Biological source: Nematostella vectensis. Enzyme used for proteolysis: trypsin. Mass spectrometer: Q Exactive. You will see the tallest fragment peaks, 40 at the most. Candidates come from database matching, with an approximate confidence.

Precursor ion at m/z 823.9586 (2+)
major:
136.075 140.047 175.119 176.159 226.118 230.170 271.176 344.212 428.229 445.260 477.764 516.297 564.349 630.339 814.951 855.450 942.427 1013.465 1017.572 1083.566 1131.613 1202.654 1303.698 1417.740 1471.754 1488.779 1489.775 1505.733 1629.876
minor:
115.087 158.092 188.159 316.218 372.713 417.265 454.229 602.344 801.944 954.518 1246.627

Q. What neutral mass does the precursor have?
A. 1645.903 Da; that is (m/z − 1.00728) times 2.

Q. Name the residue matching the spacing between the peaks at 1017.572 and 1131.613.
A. The two peaks differ by 114.041; this matches asparagine (N), residue mass 114.043.

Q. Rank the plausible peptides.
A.
#1 (tmt)-NTANPQVEYIIR, 0.99

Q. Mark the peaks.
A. 175.119 is y1 | 564.349 is y4 | 1017.572 is y8 | 1131.613 is y9 | 1202.654 is y10 | 1303.698 is y11 | 344.212 is b1 | 445.260 is b2 | 516.297 is b3 | 630.339 is b4 | 855.450 is b6 | 954.518 is b7 | 1083.566 is b8 | 1246.627 is b9 | 158.092 is y1-NH3 | 271.176 is y2-NH3 | 428.229 is b2-NH3 | 316.218 is a1 | 417.265 is a2 | 602.344 is a4 | 814.951 is p-H2O^2 | 226.118 is int. PQ | 454.229 is int. PQVE | 136.075 is imm Y | 230.170 is whole tag